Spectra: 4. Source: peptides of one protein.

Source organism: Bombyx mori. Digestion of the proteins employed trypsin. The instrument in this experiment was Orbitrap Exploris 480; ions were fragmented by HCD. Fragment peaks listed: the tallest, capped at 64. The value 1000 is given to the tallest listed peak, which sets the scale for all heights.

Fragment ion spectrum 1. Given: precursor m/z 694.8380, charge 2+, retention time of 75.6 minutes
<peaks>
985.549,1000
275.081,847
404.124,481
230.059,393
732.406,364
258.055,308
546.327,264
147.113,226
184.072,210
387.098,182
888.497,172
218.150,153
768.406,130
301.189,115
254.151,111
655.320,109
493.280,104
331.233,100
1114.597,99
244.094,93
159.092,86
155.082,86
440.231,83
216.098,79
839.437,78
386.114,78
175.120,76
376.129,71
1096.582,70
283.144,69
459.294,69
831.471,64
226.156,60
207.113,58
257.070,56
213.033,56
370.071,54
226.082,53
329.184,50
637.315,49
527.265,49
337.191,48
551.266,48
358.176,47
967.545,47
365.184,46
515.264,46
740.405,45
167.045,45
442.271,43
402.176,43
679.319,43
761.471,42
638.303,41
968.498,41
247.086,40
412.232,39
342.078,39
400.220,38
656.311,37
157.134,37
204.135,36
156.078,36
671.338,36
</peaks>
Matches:
  C[+57.0215]NEPGVWSQLAK	0.99
Peak assignments: 147.113 y1; 218.150 y2; 331.233 y3; 459.294 y4; 546.327 y5; 732.406 y6; 831.471 y7; 888.497 y8; 985.549 y9; 493.280 y9++; 1114.597 y10; 275.081 b2; 404.124 b3; 442.271 y4-NH3; 967.545 y9-H2O; 1096.582 y10-H2O; 257.070 b2-H2O; 258.055 b2-NH3; 386.114 b3-H2O; 387.098 b3-NH3; 247.086 a2; 376.129 a3; 155.082 int. PG; 216.098 int. SQ; 226.082 int. NE-H2O; 244.094 int. NE; 254.151 int. PGV; 329.184 int. SQL; 400.220 int. SQLA; 402.176 int. WSQ; 440.231 int. PGVW; 515.264 int. WSQL; 527.265 int. PGVWS; 655.320 int. PGVWSQ; 159.092 immonium W

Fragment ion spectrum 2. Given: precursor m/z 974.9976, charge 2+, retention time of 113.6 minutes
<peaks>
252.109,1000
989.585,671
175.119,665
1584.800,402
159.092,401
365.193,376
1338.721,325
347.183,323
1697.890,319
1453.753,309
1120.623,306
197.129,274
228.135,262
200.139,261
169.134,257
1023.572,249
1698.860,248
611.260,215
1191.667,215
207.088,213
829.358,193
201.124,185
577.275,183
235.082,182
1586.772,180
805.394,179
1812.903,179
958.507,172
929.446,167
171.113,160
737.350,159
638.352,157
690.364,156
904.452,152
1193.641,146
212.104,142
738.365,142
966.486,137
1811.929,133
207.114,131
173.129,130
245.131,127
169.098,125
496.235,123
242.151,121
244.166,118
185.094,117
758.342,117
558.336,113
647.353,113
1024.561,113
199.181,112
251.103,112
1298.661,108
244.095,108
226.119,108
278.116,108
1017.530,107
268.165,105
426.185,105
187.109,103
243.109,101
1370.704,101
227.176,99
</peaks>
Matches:
  HNIMDFAMPYLIQTVR	0.99
Peak assignments: 175.119 y1; 989.585 y8; 1120.623 y9; 1191.667 y10; 1338.721 y11; 1453.753 y12; 1584.800 y13; 1697.890 y14; 1811.929 y15; 252.109 b2; 365.193 b3; 496.235 b4; 611.260 b5; 758.342 b6; 829.358 b7; 235.082 b2-NH3; 347.183 b3-H2O; 966.486 parent-NH3++; 173.129 int. TV-CO; 199.181 int. LI-CO; 200.139 int. NI-CO; 201.124 int. TV; 227.176 int. LI; 228.135 int. NI; 242.151 int. IQ; 245.131 int. IM

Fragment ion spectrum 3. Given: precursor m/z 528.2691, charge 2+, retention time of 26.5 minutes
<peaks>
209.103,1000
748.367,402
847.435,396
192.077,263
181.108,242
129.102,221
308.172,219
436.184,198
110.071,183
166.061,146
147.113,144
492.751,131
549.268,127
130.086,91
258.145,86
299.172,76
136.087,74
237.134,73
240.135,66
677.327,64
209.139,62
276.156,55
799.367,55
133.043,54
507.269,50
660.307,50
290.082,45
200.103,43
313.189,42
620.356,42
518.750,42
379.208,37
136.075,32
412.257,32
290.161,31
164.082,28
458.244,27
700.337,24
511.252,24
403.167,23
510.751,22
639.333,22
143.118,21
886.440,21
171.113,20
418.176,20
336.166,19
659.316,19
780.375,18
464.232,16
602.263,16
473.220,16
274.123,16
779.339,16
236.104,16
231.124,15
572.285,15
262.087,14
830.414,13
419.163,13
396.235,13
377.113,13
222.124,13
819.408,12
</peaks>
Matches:
  AHVAQLC[+57.0215]EK	0.99
Peak assignments: 147.113 y1; 276.156 y2; 436.184 y3; 549.268 y4; 677.327 y5; 748.367 y6; 847.435 y7; 492.751 y8++; 209.103 b2; 308.172 b3; 379.208 b4; 507.269 b5; 620.356 b6; 780.375 b7; 129.102 y1-H2O; 130.086 y1-NH3; 258.145 y2-H2O; 418.176 y3-H2O; 419.163 y3-NH3; 659.316 y5-H2O; 660.307 y5-NH3; 830.414 y7-NH3; 290.161 b3-H2O; 181.108 a2; 143.118 int. VA-CO; 171.113 int. VA; 200.103 int. AQ; 209.139 int. HV-CO; 237.134 int. HV; 262.087 int. C[+57.0215]E-CO; 274.123 int. LC[+57.0215]; 290.082 int. C[+57.0215]E; 299.172 int. VAQ; 313.189 int. AQL; 403.167 int. LC[+57.0215]E; 412.257 int. VAQL; 473.220 int. AQLC[+57.0215]; 110.071 immonium H; 133.043 immonium C(cam)

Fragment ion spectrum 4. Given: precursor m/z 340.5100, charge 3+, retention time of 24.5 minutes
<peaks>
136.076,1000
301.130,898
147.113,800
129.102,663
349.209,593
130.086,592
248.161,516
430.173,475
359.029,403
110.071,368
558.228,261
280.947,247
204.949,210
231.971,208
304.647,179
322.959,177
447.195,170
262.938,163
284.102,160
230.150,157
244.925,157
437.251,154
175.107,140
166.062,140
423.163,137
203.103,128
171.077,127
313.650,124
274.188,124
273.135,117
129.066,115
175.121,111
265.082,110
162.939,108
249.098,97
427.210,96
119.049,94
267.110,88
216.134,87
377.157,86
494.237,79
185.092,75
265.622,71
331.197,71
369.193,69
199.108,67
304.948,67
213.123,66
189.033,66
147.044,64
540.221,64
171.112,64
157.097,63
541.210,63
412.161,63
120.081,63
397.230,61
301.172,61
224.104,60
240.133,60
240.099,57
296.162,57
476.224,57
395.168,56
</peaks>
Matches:
  YHEQLTTK	0.99
Peak assignments: 147.113 y1; 248.161 y2; 349.209 y3; 175.107 y3++; 301.130 b2; 430.173 b3; 558.228 b4; 129.102 y1-H2O; 130.086 y1-NH3; 230.150 y2-H2O; 331.197 y3-H2O; 412.161 b3-H2O; 540.221 b4-H2O; 541.210 b4-NH3; 273.135 a2; 185.092 int. TT-H2O; 203.103 int. TT; 249.098 int. HE-H2O; 267.110 int. HE; 377.157 int. HEQ-H2O; 395.168 int. HEQ; 110.071 immonium H; 136.076 immonium Y

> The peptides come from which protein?
Clathrin heavy chain (100233163, B7XFU6).